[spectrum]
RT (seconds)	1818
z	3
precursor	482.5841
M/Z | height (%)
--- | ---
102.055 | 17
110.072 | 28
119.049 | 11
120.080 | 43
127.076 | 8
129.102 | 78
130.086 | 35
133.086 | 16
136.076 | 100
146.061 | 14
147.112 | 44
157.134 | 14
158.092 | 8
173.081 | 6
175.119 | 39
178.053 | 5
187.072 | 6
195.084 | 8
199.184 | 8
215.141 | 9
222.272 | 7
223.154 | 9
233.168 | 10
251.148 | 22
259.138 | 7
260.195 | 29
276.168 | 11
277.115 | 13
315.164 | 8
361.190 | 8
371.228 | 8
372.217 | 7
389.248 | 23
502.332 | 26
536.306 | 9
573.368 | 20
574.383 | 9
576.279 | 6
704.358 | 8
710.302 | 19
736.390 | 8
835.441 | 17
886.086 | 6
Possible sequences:
- HLQSDEYALLTR 0.99
Mods: none | Molecular formula: C63H100N18O21 | Theoretical neutral mass: 1444.7310 Da | Mass error: -0.4 ppm | Cleavages seen: 7 of 11 | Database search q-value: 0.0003 | From protein: Synaptic vesicle glycoprotein 2C (Sv2c, Q69ZS6) | Residues: 460-471 | Protein's organism: Mus musculus | Observed mass: 1444.730 Da
Peak assignments: 175.119 is y1 | 276.168 is y2 | 389.248 is y3 | 502.332 is y4 | 573.368 is y5 | 251.148 is b2 | 710.302 is b6 | 158.092 is y1-17 | 259.138 is y2-17 | 372.217 is y3-17 | 361.190 is b3-18 | 223.154 is a2 | 102.055 is imm. E | 110.072 is imm. H | 136.076 is imm. Y

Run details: This one is from Mus musculus. Sample conditions: strain: C57BL/6J; material: brain extracellular vesicles. The enzyme used for digestion was trypsin. Which instrument? Q Exactive HF.